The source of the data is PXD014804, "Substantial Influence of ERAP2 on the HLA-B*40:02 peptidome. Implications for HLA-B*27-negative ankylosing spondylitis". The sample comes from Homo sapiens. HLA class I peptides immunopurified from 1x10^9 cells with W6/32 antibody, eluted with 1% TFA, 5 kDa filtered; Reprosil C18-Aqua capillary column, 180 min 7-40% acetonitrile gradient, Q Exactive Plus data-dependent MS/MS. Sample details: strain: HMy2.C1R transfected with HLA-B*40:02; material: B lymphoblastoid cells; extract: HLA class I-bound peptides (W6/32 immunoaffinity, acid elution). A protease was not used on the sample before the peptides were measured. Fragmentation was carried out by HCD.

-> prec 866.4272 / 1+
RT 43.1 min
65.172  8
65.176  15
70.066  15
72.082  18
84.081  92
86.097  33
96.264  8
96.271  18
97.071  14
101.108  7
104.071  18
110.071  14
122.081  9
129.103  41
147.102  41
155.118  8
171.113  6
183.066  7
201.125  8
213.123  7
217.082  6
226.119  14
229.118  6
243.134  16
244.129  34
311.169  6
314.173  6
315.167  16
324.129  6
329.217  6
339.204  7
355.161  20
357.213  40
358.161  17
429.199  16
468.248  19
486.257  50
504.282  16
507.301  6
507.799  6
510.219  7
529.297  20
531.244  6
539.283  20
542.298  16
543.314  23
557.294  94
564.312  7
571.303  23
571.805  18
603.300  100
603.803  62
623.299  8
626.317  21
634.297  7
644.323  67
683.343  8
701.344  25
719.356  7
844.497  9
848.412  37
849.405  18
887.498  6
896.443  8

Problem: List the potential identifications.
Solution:
  KDIEASGF, 0.99

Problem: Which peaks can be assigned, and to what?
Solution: {"y5": 510.219, "y6": 623.299, "b2": 244.129, "b3": 357.213, "b4": 486.257, "b5": 557.294, "b6": 644.323, "b7": 701.344, "b4-H2O": 468.248, "b5-H2O": 539.283, "b6-H2O": 626.317, "a1": 101.108, "a3": 329.217, "a5": 529.297, "prec-H2O": 848.412, "prec-NH3": 849.405, "int. IEA": 314.173, "int. DIE": 358.161, "int. DIEA": 429.199, "K-NH3 immonium": 84.081, "L/I immonium": 86.097}

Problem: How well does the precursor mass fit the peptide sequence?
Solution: Theoretical m/z 866.4254; mass error +2.0 ppm.